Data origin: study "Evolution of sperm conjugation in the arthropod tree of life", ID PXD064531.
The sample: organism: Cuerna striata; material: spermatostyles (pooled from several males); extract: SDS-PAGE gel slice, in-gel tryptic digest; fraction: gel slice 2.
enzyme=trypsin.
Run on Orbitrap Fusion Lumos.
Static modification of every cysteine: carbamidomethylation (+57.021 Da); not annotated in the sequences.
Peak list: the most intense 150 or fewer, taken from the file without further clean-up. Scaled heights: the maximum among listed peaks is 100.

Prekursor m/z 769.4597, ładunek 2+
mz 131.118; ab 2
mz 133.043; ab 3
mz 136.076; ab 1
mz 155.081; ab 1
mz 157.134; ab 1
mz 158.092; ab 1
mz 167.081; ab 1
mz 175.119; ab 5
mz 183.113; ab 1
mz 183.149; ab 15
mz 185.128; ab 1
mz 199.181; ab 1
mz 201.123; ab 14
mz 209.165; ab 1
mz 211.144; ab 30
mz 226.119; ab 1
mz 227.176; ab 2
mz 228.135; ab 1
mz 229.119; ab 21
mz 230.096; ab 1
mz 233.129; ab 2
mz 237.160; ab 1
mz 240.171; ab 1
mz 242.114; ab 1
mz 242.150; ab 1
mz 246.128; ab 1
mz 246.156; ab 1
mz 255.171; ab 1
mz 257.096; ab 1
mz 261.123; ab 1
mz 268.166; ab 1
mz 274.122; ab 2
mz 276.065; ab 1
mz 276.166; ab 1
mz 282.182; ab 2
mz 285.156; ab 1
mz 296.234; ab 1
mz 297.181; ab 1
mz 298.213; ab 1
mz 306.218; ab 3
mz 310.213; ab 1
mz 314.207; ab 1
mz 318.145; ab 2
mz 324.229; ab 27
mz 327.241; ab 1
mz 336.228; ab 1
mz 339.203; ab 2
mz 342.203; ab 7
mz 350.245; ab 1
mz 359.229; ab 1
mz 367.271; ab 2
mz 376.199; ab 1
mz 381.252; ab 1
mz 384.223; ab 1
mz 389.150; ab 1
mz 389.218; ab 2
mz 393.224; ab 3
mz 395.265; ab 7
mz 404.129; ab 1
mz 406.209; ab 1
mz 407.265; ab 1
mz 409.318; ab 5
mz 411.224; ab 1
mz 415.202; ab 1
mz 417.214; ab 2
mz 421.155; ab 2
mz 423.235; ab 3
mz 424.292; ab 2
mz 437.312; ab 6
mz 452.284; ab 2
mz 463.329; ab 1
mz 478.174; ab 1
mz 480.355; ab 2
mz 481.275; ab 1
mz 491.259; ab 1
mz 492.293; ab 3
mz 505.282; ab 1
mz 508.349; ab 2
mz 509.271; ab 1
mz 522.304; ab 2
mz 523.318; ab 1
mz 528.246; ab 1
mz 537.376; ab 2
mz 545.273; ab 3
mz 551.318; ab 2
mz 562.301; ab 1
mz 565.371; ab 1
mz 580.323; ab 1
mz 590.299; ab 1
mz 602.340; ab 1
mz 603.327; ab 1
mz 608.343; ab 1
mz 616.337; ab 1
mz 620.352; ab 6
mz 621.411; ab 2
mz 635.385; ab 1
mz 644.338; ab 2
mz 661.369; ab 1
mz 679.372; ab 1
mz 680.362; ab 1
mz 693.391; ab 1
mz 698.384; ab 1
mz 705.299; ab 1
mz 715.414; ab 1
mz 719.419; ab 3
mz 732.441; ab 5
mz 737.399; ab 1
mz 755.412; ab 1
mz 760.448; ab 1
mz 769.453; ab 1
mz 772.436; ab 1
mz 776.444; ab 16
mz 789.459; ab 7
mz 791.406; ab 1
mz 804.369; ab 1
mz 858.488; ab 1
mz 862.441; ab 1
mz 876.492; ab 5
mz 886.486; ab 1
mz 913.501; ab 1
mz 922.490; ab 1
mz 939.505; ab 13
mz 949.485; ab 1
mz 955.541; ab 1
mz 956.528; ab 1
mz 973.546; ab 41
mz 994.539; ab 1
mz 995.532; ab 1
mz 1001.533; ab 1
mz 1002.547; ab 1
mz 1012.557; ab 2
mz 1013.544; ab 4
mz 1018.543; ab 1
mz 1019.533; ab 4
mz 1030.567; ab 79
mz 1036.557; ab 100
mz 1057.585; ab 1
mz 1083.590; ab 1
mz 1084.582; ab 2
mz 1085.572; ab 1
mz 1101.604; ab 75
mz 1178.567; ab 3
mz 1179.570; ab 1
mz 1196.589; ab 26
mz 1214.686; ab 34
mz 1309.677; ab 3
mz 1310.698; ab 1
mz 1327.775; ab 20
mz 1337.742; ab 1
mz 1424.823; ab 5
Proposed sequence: LPLLAGPSGPIVFTR
Match probability: 0.99
Intensity explained: 58%; Cleavages seen: 14 of 14
Peak assignments: 175.119 -> y1, 276.166 -> y2, 423.235 -> y3, 522.304 -> y4, 635.385 -> y5, 732.441 -> y6, 789.459 -> y7, 876.492 -> y8, 973.546 -> y9, 1030.567 -> y10, 1101.604 -> y11, 1214.686 -> y12, 1327.775 -> y13, 1424.823 -> y14, 211.144 -> b2, 324.229 -> b3, 437.312 -> b4, 508.349 -> b5, 565.371 -> b6, 158.092 -> y1-NH3, 406.209 -> y3-NH3, 715.414 -> y6-NH3, 772.436 -> y7-NH3, 858.488 -> y8-H2O, 955.541 -> y9-H2O, 956.528 -> y9-NH3, 1012.557 -> y10-H2O, 1013.544 -> y10-NH3, 1083.590 -> y11-H2O, 1084.582 -> y11-NH3, 306.218 -> b3-H2O, 183.149 -> a2, 296.234 -> a3, 409.318 -> a4, 480.355 -> a5, 537.376 -> a6, 760.448 -> precursor-H2O++, 769.453 -> precursor++, 155.081 -> internal-GP, 157.134 -> internal-LA-CO, 185.128 -> internal-LA, 199.181 -> internal-LL-CO, 226.119 -> internal-AGP, 227.176 -> internal-LL, 242.114 -> internal-GPS, 242.150 -> internal-LAG, 268.166 -> internal-GPI, 298.213 -> internal-LLA, 310.213 -> internal-PIV, 339.203 -> internal-LAGP, 395.265 -> internal-PLLA, 452.284 -> internal-PLLAG, 551.318 -> internal-PSGPIV
Another precursor seems to contribute: DLLCPYGVQVFAR, charge 2, m/z 769.40; its peaks: 229.119 -> b2, 246.156 -> y2, 342.203 -> b3, 393.224 -> y3, 492.293 -> y4, 620.352 -> y5, 719.419 -> y6, 776.444 -> y7, 939.505 -> y8, 1036.557 -> y9, 1196.589 -> y10, 1309.677 -> y11